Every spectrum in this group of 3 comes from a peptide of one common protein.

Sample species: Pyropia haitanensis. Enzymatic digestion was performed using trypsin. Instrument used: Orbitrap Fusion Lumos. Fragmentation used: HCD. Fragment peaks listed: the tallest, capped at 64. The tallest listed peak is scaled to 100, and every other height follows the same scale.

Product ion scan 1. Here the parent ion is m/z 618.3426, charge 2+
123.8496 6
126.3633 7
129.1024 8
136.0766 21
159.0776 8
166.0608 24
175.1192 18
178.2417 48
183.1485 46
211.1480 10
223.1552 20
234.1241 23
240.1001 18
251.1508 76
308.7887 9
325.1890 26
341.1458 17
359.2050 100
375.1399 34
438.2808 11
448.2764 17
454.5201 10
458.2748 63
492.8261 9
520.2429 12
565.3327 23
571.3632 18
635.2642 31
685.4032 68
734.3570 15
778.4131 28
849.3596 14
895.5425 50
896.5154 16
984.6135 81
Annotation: 359.21 y3, 685.40 y6, 458.27 y4, 895.54 y8, 778.41 b7, 325.19 internal PIN, 571.36 y5, 175.12 y1, 240.10 b2, 448.28 y8^2, 341.15 b3
Suggested sequence: (pyro)-QQTPINIVPSR
Conf.: confident, 99%

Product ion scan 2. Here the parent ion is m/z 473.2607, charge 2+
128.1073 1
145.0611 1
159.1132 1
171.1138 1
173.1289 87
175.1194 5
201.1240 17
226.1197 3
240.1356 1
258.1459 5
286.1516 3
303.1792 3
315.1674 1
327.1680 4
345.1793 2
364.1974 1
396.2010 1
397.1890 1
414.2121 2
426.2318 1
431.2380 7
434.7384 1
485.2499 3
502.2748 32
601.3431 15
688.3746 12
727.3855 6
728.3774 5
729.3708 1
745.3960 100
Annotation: 745.40 y7, 173.13 a2, 502.27 y4, 201.12 b2, 601.34 y5, 688.37 y6, 431.24 y3, 727.39 y7-H2O, 258.15 b3, 728.38 y7-NH3, 175.12 y1, 327.17 b4-H2O, 286.15 y2-NH3, 303.18 y2, 485.25 y4-NH3, 345.18 b4, 414.21 y3-NH3, 426.23 b5-H2O, 171.11 internal LG, 364.20 y7-H2O^2, 145.06 internal GS, 240.14 b3-H2O, 315.17 internal GSVA
Suggested sequence: SLGSVAQQR
Conf.: confident, 99%

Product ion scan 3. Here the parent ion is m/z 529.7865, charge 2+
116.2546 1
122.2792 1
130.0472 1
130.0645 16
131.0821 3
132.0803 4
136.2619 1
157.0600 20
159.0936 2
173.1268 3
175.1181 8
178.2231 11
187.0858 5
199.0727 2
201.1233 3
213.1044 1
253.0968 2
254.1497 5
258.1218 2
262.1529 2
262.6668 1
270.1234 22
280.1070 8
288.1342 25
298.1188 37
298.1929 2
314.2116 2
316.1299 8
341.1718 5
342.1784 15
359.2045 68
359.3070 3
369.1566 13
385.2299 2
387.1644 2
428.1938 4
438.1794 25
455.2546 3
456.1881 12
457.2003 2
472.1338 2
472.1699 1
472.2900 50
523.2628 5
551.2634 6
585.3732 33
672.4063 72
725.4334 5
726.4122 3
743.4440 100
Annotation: 743.44 y7, 672.41 y6, 359.20 y3, 472.29 y4, 298.12 b2-H2O, 585.37 y5, 288.13 a2, 342.18 y3-NH3, 369.16 b3-H2O, 456.19 b4-H2O, 175.12 y1, 316.13 b2, 725.43 y7-H2O, 201.12 internal SL, 173.13 internal SL-CO, 726.41 y7-NH3, 159.09 imm. W, 262.15 y2, 387.16 b3
Suggested sequence: EWASLLPSR
Conf.: confident, 99%

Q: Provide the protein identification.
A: carbonic anhydrase (A0A075WWF4).

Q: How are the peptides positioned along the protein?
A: QQTPINIVPSR (63-73), SLGSVAQQR (79-87), EWASLLPSR (199-207).

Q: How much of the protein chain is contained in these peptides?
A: The coverage comes to 29 of 275 residues, or 11%.